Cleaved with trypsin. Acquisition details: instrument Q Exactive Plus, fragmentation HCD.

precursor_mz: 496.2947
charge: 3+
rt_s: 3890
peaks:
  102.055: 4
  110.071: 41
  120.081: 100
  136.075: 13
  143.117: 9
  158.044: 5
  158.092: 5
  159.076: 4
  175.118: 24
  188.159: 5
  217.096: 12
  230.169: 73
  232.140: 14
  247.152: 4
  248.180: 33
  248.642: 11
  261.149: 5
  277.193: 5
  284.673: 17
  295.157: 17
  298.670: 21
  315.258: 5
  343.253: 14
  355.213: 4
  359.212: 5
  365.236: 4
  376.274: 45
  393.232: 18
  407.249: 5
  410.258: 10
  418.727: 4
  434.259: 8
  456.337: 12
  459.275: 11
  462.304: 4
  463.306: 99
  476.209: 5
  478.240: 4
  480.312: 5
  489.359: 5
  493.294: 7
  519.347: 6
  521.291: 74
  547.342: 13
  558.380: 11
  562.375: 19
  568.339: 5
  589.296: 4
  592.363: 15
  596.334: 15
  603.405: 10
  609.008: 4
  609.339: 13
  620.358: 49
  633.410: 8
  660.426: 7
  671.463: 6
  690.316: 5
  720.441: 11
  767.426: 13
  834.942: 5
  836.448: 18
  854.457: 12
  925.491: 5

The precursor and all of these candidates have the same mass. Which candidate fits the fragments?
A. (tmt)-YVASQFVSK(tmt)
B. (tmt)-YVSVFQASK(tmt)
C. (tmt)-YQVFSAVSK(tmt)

C; (tmt)-YQVFSAVSK(tmt).

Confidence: probable
Peak identities: Imm-F 120.081 | y2 463.306 | b2 521.291 | cleaved tag 230.169 | b3 620.358 | y1 376.274 | y3 562.375 | b5-H2O 836.448 | b1 393.232 | a3 592.363 | b4 767.426 | Imm-Y 136.075 | b5 854.457 | y5 720.441 | y4 633.410 | y6^2 434.259 | a2 493.294 | b6 925.491 | a1 365.236 | internal-SA 159.076